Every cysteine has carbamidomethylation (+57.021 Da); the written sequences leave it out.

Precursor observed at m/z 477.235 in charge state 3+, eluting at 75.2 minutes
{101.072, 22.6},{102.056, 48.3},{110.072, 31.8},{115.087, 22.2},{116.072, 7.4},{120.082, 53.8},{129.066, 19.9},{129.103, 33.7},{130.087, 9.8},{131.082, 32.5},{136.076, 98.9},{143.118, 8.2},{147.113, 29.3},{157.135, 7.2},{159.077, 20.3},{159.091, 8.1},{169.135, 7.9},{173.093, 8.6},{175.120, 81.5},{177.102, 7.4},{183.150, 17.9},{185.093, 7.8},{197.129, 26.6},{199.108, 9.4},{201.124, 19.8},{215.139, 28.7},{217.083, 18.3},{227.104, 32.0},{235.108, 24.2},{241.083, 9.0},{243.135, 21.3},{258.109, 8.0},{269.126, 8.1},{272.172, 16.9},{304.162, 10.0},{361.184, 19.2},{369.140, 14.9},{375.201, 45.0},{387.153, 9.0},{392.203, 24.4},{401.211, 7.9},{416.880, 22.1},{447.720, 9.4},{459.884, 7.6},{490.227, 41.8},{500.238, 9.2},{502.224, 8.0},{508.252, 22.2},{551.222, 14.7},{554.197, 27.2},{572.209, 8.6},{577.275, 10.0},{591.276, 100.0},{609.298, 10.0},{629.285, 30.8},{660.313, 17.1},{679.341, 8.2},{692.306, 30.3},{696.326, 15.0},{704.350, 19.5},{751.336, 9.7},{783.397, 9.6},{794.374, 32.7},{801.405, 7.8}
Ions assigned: 175.120 is y1; 304.162 is y2; 375.201 is y3; 490.227 is y4; 591.276 is y5; 401.211 is y7^2+; 243.135 is b2; 500.238 is b4; 629.285 is b5; 783.397 is y7-H2O; 392.203 is y7-H2O^2+; 215.139 is a2; 369.140 is int(EQE-H2O); 387.153 is int(EQE); 101.072 is immonium Q; 102.056 is immonium E
ID: LEQEEPLTDAER (99%)
Mods: none | Intensity explained: 36% | Protein: Tight junction-associated protein 1 (TJAP1, Q5JTD0) | Species: Homo sapiens | Neutral mass: 1428.683 Da

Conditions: The sample was obtained from Homo sapiens. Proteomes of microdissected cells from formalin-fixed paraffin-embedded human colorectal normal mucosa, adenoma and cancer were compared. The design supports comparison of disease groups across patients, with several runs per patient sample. Conditions of this sample: material: colorectal tissue, microdissected cells (FFPE); clinical group: adenoma. Cleaved with trypsin. Fragmentation was done with HCD.